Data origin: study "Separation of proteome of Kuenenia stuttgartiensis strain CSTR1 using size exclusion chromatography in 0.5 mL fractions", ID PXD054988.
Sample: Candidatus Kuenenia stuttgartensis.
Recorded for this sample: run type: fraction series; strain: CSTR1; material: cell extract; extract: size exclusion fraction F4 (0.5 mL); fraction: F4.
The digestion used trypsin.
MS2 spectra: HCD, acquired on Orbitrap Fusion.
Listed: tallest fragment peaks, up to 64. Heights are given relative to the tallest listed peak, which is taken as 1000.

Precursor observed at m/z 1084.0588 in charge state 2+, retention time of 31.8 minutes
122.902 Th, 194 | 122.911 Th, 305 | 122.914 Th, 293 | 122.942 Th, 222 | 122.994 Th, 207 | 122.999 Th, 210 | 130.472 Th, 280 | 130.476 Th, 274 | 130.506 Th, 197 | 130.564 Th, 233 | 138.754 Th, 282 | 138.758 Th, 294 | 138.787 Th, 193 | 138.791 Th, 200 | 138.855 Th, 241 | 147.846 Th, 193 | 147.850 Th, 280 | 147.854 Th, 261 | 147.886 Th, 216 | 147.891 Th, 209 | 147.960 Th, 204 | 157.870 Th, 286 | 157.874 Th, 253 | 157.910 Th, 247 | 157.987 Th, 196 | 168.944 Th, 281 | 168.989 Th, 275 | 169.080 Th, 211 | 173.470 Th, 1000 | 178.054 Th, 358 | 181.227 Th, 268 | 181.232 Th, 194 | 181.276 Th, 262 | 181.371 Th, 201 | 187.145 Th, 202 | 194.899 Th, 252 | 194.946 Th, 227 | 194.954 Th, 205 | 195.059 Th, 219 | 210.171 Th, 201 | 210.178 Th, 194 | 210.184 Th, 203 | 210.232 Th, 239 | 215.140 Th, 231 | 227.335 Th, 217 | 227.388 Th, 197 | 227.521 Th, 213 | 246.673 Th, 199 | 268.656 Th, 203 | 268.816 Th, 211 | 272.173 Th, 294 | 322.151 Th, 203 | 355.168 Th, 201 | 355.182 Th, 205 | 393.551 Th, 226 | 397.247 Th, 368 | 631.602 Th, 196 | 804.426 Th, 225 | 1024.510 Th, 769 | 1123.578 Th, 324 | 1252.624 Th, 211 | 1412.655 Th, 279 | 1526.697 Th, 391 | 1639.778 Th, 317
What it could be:
  TIISLLNC[Carbamidomethyl]EVGYTSSSGLPR - fairly confident, 90%
PTMs: carbamidomethylation on C8
Theoretical neutral mass: 2166.0991 Da
Error: +1.8 ppm
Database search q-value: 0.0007
Source protein: Putative aspartate transaminase (KsCSTR_47660, A0A6G7GXV2)
Taxon: Kuenenia stuttgartiensis
Ions assigned: 187.15 (a2); 215.14 (b2); 272.17 (y2); 397.25 (b4-H2O); 804.43 (y8); 1024.51 (y10); 1123.58 (y11); 1252.62 (y12); 1412.66 (y13); 1526.70 (y14); 1639.78 (y15)